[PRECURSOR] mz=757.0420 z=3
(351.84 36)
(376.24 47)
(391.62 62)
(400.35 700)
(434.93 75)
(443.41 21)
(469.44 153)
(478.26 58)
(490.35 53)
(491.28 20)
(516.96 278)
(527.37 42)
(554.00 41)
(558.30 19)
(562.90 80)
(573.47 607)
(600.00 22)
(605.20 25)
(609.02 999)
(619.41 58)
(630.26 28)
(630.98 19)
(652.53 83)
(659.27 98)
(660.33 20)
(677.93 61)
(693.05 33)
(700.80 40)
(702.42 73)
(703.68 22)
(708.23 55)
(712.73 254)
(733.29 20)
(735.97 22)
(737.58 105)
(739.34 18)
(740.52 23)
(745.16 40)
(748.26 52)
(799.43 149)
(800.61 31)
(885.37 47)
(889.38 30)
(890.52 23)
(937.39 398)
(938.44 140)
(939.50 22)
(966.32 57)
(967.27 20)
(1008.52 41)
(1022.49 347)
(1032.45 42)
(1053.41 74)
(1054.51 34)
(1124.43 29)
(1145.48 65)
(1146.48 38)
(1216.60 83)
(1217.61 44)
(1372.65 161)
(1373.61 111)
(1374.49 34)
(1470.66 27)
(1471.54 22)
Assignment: [TMT6plex]-SSSPAPEFLASS[Phospho]PPDNK[TMT6plex]
Match confidence: 0.98
Molecular formula: C91[13C]8H156N21[15N]2O35P; Monoisotopic mass: 2268.1081 Da; Matched intensity: 68%; From protein: FERM, ARHGEF and pleckstrin domain-containing protein 1 (FARP1, Q9Y4F1); Neutral mass: 2268.104 Da; Stretches of unproven order: S1-A5, P6-E7, N16-K17
Fragment ions: 490.35 [y2], 605.20 [y3], 702.42 [y4], 351.84 [y4++], 799.43 [y5], 400.35 [y5++], 966.32 [y6], 1053.41 [y7], 527.37 [y7++], 1124.43 [y8], 562.90 [y8++], 619.41 [y9++], 659.27 [b5], 885.37 [b7], 1032.45 [b8], 516.96 [b8++], 1145.48 [b9], 573.47 [b9++], 1216.60 [b10], 609.02 [b10++], 652.53 [b11++], 1470.66 [b12], 434.93 [y6-H3PO4++], 478.26 [y7-H3PO4++], 708.23 [y11-H3PO4++], 748.26 [y11-H2O++], 1372.65 [b12-H3PO4], 660.33 [b5 13C], 800.61 [y5 13C], 967.27 [y6 13C], 1054.51 [y7 13C], 1146.48 [b9 13C], 1217.61 [b10 13C], 1373.61 [b12-H3PO4 13C], 1471.54 [b12 13C]

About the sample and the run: Derived from Homo sapiens. Sample details: strain: HEK293T; material: cells; extract: phosphopeptide enrichment (Fe-NTA); fraction: 5. Protein digestion was performed with trypsin. The instrument in this experiment was Orbitrap Fusion Lumos; ions were fragmented by CID. The fragment scans are low resolution (about ±0.5 m/z).